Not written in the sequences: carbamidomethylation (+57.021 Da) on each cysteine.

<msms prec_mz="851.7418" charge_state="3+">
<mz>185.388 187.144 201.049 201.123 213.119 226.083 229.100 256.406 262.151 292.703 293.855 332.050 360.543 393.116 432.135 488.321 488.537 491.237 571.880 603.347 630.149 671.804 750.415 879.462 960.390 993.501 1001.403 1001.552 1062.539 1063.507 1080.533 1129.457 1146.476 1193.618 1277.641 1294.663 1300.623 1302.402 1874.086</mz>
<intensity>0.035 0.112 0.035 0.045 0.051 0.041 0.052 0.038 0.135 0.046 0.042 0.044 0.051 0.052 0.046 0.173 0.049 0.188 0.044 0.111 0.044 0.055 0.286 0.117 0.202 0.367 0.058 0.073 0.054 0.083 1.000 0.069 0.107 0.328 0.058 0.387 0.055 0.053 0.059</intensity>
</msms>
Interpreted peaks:
y2 +SR: 262.151
y4 +LI: 488.321
y5 +D: 603.347
y6 +F: 750.415
y7 +E: 879.462
y8 +N: 993.501
y9 +S: 1080.533
y10 +I: 1193.618
y11 +T: 1294.663
b2 +IS: 201.123
b9: 960.390
b10 +W: 1146.476
y9-NH3: 1063.507
y11-NH3: 1277.641
NSDD internal: 432.135
Best match: ISQAENSDDWLTISNEFDLISR (confidence 0.99)
Modifications: none; Elemental formula: C110H169N29O41; Precursor error: +0.2 ppm; Matched intensity: 71%; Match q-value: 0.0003; Organism: Saccharomyces cerevisiae; Observed mass: 2552.204 Da

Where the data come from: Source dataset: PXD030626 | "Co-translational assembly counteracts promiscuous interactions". The sample analysed here came from Saccharomyces cerevisiae. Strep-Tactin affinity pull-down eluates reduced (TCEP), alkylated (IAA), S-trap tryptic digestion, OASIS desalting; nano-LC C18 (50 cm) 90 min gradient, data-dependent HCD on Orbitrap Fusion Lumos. Conditions of this sample: material: affinity pull-down eluate. Enzymatic digestion was performed using trypsin. MS/MS acquired on Orbitrap Fusion Lumos. Processing: isotope clusters collapsed and converted to charge 1; other peaks left as measured.